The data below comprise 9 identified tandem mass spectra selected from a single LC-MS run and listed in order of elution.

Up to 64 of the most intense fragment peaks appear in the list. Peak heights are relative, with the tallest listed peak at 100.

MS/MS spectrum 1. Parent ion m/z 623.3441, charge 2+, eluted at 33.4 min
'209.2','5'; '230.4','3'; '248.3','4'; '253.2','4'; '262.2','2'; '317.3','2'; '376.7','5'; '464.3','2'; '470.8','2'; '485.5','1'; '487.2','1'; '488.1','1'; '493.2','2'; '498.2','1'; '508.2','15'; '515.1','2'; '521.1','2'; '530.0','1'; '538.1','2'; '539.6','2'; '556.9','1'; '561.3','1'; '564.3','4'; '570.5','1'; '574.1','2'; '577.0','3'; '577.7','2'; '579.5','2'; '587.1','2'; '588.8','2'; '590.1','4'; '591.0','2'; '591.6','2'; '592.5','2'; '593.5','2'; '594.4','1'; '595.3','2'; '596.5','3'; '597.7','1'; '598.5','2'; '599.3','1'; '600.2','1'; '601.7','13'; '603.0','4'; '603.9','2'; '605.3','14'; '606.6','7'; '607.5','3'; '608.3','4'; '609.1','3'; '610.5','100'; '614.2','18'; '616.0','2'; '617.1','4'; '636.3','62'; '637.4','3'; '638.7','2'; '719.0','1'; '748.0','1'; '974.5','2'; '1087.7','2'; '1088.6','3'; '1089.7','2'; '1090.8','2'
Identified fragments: y5 610.5, b2 +(tmt)-SF 464.3, b3 +G 521.1, b4 +D 636.3, b7 +PAK(ac) 974.5, y5-NH3 593.5, a4 608.3, precursor-H2O(2+) 614.2, b4 13C 637.4
Likeliest peptide: (tmt)-SFGDPAK(ac)PR
ID confidence: 0.85

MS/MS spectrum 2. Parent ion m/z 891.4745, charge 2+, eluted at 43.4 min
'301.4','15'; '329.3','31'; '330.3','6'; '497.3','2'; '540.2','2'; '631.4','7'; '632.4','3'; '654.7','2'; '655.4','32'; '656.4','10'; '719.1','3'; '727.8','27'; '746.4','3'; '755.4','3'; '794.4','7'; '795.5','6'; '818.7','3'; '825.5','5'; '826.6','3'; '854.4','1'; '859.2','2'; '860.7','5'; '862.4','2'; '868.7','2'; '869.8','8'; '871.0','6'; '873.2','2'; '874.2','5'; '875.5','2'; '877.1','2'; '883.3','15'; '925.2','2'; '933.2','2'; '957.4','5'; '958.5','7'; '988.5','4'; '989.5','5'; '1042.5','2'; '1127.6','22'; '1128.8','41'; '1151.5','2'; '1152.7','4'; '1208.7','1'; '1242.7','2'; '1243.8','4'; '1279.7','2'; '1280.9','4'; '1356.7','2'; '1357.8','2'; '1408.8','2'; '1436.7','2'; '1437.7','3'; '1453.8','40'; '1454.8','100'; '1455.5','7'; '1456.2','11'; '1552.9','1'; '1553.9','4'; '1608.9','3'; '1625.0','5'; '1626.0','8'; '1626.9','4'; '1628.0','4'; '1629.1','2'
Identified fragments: y6 631.4, y7 +Y 794.4, y8 +Y 957.4, y9 +K(ac) 1127.6, y10 +D 1242.7, y12 +PN 1453.8, y12(2+) 727.8, b1 +(tmt)-V 329.3, b4 +PND 655.4, b5 +K(ac) 825.5, b6 +Y 988.5, b7 +Y 1151.5, b8 +G 1208.7, b9 +A 1279.7, y12-NH3 1436.7, a1 301.4, precursor-NH3(2+) 883.3, y6 13C 632.4, b4 13C 656.4, b5 13C 826.6
Likeliest peptide: (tmt)-VPNDK(ac)YYGAQTVR
ID confidence: 0.99

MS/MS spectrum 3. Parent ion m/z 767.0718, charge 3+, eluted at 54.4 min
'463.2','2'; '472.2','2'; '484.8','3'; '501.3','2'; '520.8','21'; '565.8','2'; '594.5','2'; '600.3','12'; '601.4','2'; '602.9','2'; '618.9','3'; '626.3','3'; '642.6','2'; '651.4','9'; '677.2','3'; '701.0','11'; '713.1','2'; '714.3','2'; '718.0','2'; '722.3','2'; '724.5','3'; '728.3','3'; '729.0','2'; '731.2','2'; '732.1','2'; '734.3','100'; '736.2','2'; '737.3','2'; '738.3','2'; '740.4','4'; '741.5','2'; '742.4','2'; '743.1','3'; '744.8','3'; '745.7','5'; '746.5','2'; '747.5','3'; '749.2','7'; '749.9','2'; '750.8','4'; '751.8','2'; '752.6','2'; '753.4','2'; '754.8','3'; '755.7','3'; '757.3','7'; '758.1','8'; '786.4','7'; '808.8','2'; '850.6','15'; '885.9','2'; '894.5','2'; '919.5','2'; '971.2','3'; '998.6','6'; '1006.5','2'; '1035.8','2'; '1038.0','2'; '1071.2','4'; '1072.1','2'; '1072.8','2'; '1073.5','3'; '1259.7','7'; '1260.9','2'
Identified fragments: y5 600.3, y7 +AD 786.4, y11 1259.7, b5 740.4, b10(2+) 651.4, b14(2+) 850.6, b15(2+) +A 885.9, b16(2+) +K(ac) 971.2, b8(2+) or y14(3+) 520.8, y5 13C 601.4, b5 13C 741.5
Likeliest peptide: (tmt)-GTVRPANDFNPDADAK(ac)ALR
ID confidence: 0.99

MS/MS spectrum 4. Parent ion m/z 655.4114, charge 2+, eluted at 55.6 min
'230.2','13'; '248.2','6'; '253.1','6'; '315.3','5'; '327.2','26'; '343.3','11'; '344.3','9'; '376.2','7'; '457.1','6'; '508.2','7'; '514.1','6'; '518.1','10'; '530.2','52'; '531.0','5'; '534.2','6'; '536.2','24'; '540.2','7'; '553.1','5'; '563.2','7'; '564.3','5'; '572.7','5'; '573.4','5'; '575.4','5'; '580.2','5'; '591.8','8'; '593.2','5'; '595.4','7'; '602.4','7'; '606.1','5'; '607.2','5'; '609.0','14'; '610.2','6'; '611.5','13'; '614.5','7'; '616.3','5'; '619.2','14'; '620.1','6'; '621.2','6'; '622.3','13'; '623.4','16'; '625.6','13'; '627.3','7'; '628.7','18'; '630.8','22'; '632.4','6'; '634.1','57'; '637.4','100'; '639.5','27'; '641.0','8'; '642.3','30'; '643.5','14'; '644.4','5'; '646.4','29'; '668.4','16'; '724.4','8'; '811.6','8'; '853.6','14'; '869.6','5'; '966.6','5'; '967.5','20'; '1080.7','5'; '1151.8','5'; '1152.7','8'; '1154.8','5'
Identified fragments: y5 668.4, y7 +GQ 853.6, y8 +L 966.6, b2 +(tmt)-NL 457.1, b3 +G 514.1, b4 +Q 642.3, a4 614.5, precursor-H2O(2+) 646.4
Likeliest peptide: (tmt)-NLGQPIK(ac)IR
ID confidence: 0.90

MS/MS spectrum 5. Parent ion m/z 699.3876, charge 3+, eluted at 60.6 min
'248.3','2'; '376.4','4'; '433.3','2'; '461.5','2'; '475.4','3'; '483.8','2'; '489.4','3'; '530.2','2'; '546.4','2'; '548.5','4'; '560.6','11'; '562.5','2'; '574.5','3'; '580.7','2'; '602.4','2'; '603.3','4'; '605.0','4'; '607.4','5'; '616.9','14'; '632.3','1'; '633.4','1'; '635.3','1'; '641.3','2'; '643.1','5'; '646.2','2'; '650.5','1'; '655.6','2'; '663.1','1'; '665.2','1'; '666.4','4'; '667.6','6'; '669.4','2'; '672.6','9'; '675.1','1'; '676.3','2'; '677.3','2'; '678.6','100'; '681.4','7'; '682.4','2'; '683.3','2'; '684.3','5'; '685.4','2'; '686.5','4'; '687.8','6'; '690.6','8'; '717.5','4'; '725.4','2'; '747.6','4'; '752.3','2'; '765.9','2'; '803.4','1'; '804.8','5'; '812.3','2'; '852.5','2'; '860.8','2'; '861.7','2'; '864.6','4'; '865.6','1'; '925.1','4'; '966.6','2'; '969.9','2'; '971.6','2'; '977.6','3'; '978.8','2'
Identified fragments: y1 +K(tmt) 376.4, y4 +NNL 717.5, y5 +F 864.6, y6 +L 977.6, y8(2+) +HK(ac) 643.1, y9(2+) +A 678.6, b5 812.3, b6(2+) +H 475.4, b7(2+) +K(ac) 560.6, b8(2+) +L 616.9, b9(2+) +F 690.6, b10(2+) +N 747.6, y5 13C 865.6, y6 13C 978.8
Likeliest peptide: (tmt)-DHC(cam)VAHK(ac)LFNNLK(tmt)
ID confidence: 0.99

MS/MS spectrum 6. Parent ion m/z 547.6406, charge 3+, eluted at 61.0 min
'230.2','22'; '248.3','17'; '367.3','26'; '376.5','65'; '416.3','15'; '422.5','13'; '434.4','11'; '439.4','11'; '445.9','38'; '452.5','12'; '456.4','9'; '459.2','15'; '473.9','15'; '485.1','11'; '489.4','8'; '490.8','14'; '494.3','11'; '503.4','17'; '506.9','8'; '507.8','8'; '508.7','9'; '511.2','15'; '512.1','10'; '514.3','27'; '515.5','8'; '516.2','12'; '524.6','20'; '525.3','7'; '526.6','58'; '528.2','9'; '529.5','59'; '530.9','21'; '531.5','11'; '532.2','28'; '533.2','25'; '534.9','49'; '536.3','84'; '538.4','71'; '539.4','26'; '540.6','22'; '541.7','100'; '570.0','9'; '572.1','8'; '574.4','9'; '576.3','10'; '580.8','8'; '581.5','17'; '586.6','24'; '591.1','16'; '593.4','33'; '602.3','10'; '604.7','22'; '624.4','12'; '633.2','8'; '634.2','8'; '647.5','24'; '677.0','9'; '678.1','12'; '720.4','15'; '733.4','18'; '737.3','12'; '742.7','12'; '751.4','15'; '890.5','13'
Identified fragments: y2 +C(cam)K(tmt) 536.3, y3 +G 593.4, y5 +GT 751.4, b4 720.4, b5 +K(ac) 890.5, b5(2+) 445.9, b7(2+) +GT 525.3, y5(2+) or y1 376.5, precursor-H2O(3+) 541.7
Likeliest peptide: (tmt)-FTELK(ac)GTGC(cam)K(tmt)
ID confidence: 0.95

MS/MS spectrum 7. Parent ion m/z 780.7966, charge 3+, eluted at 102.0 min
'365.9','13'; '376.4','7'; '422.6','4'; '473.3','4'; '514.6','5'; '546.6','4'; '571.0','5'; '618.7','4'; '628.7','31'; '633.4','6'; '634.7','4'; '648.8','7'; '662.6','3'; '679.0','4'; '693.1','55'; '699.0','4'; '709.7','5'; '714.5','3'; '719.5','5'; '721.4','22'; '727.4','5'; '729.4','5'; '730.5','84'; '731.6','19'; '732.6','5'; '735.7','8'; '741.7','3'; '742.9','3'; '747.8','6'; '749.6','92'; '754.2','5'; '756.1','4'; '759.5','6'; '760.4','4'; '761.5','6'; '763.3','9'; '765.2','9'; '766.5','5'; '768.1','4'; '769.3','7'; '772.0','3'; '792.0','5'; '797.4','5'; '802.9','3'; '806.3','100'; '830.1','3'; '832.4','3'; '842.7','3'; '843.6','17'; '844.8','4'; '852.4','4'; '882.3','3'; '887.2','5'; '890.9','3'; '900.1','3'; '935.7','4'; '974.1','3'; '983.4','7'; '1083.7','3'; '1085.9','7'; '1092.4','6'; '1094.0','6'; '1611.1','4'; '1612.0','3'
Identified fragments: y1 +K(tmt) 376.4, y3 +SK(ac) 633.4, y4 +P 730.5, y4(2+) 365.9, y5 +L 843.6, y7 +EI 1085.9, y11(2+) 763.3, b8(2+) 571.0, b9(2+) +D 628.7, b10(2+) +E 693.1, b11(2+) +I 749.6, b12 +L 1611.1, b12(2+) 806.3, b15(2+) +PSK(ac) 983.4, y4 13C 731.6, y5 13C 844.8, b12 13C 1612.0
Likeliest peptide: (tmt)-RC(cam)ATPVIIDEILPSK(ac)K(tmt)
ID confidence: 0.99

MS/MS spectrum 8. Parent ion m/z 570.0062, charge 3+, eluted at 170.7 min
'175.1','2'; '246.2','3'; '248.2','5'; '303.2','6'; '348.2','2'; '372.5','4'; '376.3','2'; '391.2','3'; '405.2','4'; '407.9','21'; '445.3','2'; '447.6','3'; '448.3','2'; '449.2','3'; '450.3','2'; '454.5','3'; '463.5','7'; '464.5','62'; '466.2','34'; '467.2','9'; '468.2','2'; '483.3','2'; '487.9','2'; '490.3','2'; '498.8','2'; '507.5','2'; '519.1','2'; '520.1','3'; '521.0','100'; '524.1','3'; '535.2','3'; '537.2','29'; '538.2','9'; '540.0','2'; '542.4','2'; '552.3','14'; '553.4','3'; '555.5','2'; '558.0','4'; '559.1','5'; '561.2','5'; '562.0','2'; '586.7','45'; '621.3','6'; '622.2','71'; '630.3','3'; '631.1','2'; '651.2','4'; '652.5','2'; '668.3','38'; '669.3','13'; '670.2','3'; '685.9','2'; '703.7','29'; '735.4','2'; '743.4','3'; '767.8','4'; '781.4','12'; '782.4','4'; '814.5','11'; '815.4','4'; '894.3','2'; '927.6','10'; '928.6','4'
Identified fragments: y3 +YQR 466.2, y4 +A 537.2, y5 +M 668.3, y6 +I 781.4, y6(2+) 391.2, y7(2+) +L 447.6, y9(2+) +LA 540.0, b4 630.3, b5 +L 743.4, b6 +A 814.5, b6(2+) 407.9, b7 +L 927.6, b7(2+) 464.5, b8(2+) +I 521.0, b9(2+) +M 586.7, b10(2+) +A 622.2, b11(2+) +Y 703.7, y3-NH3 449.2, y3 13C 467.2, y4 13C 538.2, y5 13C 669.3, y6 13C 782.4, b6 13C 815.4, b7 13C 928.6
Likeliest peptide: (tmt)-TVSLLALIMAYQR
ID confidence: 0.99

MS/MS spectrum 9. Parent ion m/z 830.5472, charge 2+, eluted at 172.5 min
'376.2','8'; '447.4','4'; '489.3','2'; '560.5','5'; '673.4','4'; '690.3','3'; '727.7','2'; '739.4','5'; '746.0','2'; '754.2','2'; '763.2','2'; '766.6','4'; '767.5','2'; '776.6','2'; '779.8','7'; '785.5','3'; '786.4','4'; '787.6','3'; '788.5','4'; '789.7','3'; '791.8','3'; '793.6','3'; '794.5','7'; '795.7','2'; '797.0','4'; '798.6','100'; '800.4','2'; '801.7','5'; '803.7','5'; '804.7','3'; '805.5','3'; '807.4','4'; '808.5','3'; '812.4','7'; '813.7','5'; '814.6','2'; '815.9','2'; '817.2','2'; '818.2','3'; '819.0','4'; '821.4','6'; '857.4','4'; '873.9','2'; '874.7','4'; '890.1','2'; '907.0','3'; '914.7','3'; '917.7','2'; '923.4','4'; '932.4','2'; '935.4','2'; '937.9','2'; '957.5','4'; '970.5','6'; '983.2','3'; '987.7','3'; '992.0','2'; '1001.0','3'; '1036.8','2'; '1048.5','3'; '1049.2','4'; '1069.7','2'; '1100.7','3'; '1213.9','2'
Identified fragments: y1 +K(tmt) 376.2, y2 +A 447.4, y3 +L 560.5, y4 +L 673.4, y8 1069.7, b4 690.3, b7 +LAL 987.7, b8 +L 1100.7, b9 +L 1213.9, b5-H2O 785.5
Likeliest peptide: (tmt)-TM(ox)LVLALLLAK(tmt)
ID confidence: 0.99

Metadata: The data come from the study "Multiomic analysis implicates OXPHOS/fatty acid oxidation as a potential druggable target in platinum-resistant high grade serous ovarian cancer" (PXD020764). Organism: Homo sapiens. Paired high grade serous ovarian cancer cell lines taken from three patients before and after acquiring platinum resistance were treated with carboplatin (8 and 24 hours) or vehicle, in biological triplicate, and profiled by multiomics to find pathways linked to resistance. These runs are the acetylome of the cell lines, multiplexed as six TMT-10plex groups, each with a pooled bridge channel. Experimental condition: material: cells; health: high grade serous ovarian cancer; extract: acetyl-lysine peptide enrichment (acetylome); multiplexed conditions: cell line pairs (platinum-sensitive and resistant), carboplatin 8 h, 24 h or vehicle, plus bridge channel. Enzyme used for proteolysis: trypsin. Fragmentation: CID; instrument: Orbitrap Fusion. The fragment scans are low resolution (about ±0.5 m/z).